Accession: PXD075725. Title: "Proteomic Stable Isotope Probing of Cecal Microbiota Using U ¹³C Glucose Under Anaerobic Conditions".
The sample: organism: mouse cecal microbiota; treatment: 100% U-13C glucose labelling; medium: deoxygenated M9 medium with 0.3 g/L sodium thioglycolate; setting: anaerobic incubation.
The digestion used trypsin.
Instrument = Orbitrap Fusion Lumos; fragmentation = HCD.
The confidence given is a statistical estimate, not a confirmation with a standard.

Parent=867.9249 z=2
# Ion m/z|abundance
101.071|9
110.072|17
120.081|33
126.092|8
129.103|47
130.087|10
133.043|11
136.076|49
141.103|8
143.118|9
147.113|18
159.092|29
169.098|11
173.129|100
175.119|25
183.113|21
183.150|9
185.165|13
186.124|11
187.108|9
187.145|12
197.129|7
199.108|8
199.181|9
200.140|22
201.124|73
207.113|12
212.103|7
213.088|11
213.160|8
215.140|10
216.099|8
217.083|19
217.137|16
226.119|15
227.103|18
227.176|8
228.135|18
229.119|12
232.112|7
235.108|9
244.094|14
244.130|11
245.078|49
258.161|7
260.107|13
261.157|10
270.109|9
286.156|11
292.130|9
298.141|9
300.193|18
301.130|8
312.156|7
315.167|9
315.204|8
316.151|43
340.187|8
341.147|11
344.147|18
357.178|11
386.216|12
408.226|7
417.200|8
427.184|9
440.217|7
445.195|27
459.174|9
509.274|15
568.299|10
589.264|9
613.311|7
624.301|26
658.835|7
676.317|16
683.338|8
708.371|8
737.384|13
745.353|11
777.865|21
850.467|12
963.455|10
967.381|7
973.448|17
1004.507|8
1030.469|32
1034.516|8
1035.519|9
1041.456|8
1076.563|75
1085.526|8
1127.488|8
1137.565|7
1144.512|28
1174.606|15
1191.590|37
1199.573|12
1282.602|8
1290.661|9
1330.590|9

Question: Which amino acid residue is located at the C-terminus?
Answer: Lysine, i.e. K.

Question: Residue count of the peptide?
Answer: It has 15 residues.

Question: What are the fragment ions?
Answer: 147.113 = y1+; 261.157 = y2+; 408.226 = y3+; 509.274 = y4+; 624.301 = y5+; 737.384 = y6+; 850.467 = y7+; 1076.563 = y9+; 1191.590 = y10+; 1290.661 = y11+; 201.124 = b2+; 316.151 = b3+; 445.195 = b4+; 129.103 = y1-H2O+; 130.087 = y1-NH3+; 244.130 = y2-NH3+; 183.113 = b2-H2O+; 298.141 = b3-H2O+; 427.184 = b4-H2O+; 173.129 = a2+; 417.200 = a4+; 312.156 = internal VDP; 340.187 = internal PEL; 344.147 = internal DEV; 459.174 = internal DEVD; 568.299 = internal PELID; 120.081 = Imm-F

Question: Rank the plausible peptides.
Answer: SLDEVDPELIDTFNK
How sure: 99%

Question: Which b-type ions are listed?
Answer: b2, b3 and b4.

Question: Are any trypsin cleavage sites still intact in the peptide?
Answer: No, none.

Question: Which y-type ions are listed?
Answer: y1, y2, y3, y4, y5, y6, y7, y9, y10 and y11.